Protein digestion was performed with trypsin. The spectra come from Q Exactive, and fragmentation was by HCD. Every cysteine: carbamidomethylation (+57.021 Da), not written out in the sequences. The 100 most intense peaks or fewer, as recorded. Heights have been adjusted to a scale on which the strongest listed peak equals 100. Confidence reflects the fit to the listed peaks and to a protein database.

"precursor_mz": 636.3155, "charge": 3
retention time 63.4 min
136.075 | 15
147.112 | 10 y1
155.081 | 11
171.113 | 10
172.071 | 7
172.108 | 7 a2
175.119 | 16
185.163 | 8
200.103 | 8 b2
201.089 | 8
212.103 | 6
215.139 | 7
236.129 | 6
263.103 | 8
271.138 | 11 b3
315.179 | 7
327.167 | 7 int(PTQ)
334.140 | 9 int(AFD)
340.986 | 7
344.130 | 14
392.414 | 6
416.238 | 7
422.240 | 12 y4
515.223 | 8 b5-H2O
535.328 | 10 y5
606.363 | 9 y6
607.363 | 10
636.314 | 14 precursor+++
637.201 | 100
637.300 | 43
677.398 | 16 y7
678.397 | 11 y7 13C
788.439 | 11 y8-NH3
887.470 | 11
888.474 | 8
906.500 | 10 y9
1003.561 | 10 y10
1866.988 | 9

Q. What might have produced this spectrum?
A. QAAFDAEGNPTQAALGFAK [confident, 99%]